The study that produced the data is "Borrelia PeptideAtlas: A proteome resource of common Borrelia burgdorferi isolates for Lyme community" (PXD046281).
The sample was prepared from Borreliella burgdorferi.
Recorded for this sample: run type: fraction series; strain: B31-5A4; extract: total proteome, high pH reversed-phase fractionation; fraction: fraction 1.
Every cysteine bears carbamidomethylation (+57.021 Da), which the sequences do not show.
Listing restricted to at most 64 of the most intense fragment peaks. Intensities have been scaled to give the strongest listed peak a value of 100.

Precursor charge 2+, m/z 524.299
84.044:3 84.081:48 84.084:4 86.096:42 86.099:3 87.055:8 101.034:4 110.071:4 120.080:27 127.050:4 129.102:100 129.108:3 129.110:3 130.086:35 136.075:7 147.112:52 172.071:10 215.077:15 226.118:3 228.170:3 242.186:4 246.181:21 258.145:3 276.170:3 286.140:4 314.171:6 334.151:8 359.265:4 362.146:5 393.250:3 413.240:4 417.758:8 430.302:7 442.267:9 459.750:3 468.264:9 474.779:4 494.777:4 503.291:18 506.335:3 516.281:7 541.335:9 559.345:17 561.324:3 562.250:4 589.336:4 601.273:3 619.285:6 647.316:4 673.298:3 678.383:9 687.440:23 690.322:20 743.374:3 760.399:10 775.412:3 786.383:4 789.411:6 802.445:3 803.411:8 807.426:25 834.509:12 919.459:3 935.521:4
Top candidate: [Acetyl]-GNFKEALVK
Estimated confidence: fairly high, 90%
Also possible: none found
Bond coverage: 8 of 8
Order not fixed by the main ion series: none
Peak identities: 147.11 (y1), 246.18 (y2), 359.27 (y3), 430.30 (y4), 559.35 (y5), 687.44 (y6), 834.51 (y7), 417.76 (y7^2), 474.78 (y8^2), 129.10 (y1-18), 130.09 (y1-17), 228.17 (y2-18), 541.34 (y5-18), 314.17 (int EAL), 413.24 (int EALV), 442.27 (int KEAL), 84.04 (immonium E-18), 84.08 (immonium K-17), 86.10 (immonium L/I), 87.06 (immonium N), 120.08 (immonium F)